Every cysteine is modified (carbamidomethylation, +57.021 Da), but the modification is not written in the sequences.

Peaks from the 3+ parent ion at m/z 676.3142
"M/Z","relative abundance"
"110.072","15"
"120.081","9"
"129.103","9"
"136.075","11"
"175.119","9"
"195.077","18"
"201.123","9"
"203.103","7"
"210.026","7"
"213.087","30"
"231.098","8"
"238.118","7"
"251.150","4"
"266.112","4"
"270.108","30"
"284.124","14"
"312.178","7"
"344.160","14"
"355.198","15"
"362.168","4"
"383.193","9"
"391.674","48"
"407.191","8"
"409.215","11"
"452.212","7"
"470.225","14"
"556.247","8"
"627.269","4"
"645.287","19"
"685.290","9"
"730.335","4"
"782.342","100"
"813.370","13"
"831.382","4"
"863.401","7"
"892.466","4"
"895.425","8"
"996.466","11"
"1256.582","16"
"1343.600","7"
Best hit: ETAPGDISPYTIPEEDRH (high, 99%)
Mass error: -3.5 ppm
Cleavages seen: 10 of 17
Taxon: Homo sapiens
Peak annotations: imm(H) = 110.072, imm(Y) = 136.075, internal IS = 201.123, a2 = 203.103, b2-H2O = 213.087, b2 = 231.098, internal PGD = 270.108, b3-H2O = 284.124, y2 = 312.178, internal PYT-H2O = 344.160, internal PYT = 362.168, internal PGDI = 383.193, y6²⁺ = 391.674, internal PGDIS = 470.225, y4 = 556.247, internal PEEDR = 627.269, y5 = 685.290, y6 = 782.342, y15²⁺ = 863.401, y7 = 895.425, y8 = 996.466, y10 = 1256.582, y11 = 1343.600

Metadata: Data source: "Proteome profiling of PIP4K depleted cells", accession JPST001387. The sample was sourced from Homo sapiens. Recorded for this sample: strain: U2OS; material: cells. Enzyme: trypsin. Measurements were performed with Q Exactive as the instrument.